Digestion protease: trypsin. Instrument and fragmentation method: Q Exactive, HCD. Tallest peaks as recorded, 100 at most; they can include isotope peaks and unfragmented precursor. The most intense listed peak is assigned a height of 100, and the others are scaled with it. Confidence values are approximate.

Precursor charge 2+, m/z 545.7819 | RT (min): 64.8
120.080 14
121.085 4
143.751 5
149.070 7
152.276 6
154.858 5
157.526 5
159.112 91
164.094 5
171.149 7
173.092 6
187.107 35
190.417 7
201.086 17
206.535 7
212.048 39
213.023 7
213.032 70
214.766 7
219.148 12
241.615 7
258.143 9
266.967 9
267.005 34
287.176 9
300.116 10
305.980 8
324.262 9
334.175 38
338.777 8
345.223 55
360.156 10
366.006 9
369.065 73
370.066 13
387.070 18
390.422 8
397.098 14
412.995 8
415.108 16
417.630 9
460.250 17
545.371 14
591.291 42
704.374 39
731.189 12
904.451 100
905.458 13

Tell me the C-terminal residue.
Arginine [R].

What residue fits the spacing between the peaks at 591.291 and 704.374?
Peak-to-peak difference 113.083; matches leucine or isoleucine (L/I), residue mass 113.084.

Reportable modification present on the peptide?
Modifications to report: none.

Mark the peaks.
{"345.223": "y3", "460.250": "y4", "591.291": "y5", "704.374": "y6", "904.451": "y8", "187.107": "b2", "258.143": "b3", "159.112": "a2", "173.092": "int. AE-28", "201.086": "int. AE", "360.156": "int. LMD", "905.458": "y8 M+1"}

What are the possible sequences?
SVAELMDLGR
Confidence in the match: firm

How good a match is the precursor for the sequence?
Calc. m/z 545.7817, error +0.4 ppm.

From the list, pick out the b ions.
b2 and b3.

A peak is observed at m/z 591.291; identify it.
The ion y5 accounts for m/z 591.291: the last 5 residues (MDLGR), charge 1+.